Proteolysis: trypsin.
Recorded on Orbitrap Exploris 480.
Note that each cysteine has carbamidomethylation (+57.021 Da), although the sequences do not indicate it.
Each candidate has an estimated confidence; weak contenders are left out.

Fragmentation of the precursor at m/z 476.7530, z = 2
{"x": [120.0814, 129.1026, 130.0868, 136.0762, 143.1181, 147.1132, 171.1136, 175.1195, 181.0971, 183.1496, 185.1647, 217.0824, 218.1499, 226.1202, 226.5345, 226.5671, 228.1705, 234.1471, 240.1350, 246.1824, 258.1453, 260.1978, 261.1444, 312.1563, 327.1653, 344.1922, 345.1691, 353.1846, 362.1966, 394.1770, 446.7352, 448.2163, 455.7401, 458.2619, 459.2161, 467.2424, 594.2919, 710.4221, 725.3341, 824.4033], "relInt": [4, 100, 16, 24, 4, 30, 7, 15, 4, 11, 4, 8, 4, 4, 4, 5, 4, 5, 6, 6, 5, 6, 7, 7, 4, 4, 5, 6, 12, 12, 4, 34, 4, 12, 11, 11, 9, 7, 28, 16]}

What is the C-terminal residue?
K, that is, lysine.

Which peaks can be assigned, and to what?
129.1026 y1-H2O | 130.0868 y1-NH3 | 147.1132 y1 | 228.1705 b2 | 234.1471 y2 | 394.1770 y3 | 594.2919 y5 | 725.3341 y6 | 824.4033 y7

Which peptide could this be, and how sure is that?
* KVMSLCSK | 99%

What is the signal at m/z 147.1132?
The m/z 147.1132 peak is y1, meaning the last residue (K), charge 1+.

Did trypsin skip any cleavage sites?
The chain stayed uncut after K1, which makes 1.